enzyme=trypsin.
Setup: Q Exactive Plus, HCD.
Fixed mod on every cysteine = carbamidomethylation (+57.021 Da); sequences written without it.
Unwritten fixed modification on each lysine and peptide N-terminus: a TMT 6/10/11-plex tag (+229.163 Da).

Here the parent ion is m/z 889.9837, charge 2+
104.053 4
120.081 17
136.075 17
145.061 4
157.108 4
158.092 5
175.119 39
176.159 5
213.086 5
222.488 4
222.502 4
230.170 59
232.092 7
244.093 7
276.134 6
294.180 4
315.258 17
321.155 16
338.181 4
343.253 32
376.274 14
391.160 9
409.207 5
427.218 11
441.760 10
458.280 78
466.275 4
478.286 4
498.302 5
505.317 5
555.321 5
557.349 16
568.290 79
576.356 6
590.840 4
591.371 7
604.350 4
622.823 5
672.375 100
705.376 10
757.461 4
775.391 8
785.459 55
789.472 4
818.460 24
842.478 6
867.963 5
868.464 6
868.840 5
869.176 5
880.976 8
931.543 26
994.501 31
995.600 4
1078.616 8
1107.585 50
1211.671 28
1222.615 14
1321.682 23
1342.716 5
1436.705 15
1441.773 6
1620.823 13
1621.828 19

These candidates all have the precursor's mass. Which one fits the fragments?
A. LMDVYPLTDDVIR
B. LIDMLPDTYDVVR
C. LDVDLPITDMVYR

Choice C (LDVDLPITDMVYR).

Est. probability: 99%
Fragment ions:
ion	m/z
y1	175.119
y2	338.181
y4	568.290
y8	994.501
y9	1107.585
y10	1222.615
y11	1321.682
y12	1436.705
b1	343.253
b2	458.280
b3	557.349
b4	672.375
b5	785.459
b7	995.600
b9	1211.671
b10	1342.716
b11	1441.773
y1-H2O	157.108
y1-NH3	158.092
y2-NH3	321.155
a1	315.258
a5	757.461
precursor-H2O 2+	880.976
internal PITD	427.218
immonium M	104.053
immonium Y	136.075
intact tag	230.170